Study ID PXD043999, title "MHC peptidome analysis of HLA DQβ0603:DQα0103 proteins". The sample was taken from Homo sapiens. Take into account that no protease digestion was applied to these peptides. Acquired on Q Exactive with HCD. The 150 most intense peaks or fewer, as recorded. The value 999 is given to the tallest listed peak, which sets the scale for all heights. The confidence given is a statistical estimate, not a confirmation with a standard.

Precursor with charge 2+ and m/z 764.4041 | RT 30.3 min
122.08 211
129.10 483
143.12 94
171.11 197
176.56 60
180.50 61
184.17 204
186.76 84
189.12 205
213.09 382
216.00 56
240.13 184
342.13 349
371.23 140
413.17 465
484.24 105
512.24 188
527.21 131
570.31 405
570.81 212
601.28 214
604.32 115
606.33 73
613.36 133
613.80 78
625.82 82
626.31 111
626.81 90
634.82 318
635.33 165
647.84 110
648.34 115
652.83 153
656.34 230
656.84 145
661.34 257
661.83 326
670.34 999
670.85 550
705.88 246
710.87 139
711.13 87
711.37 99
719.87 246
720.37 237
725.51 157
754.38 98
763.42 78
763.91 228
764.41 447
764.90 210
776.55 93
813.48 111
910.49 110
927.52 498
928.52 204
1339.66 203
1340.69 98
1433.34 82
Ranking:
1) KELNKSINPDEAVA [0.99]
Molecular formula: C65H110N18O24
Matched intensity: 64%
Backbone bonds with an ion: 8 of 13
Labelled peaks: 670.34 is b12²⁺, 670.85 is b12²⁺+i, 927.52 is b8, 413.17 is int(PDEA), 570.31 is b10²⁺, 213.09 is int(PD), 342.13 is int(PDE), 661.83 is b12-NH3²⁺, 634.82 is b11²⁺, 661.34 is b12-H2O²⁺, 719.87 is b13²⁺, 720.37 is b13²⁺+i, 601.28 is y6, 570.81 is b10²⁺+i, 189.12 is y2, 928.52 is b8+i, 1339.66 is b12, 171.11 is y2-H2O, 512.24 is int(PDEAV), 240.13 is b2-H2O, 635.33 is b11²⁺+i, 371.23 is b3, 710.87 is b13-H2O²⁺, 613.36 is b5, 626.31 is b11-NH3²⁺, 813.48 is b7, 910.49 is b8-NH3, 711.37 is b13-H2O²⁺+i, 626.81 is b11-NH3²⁺+i, 625.82 is b11-H2O²⁺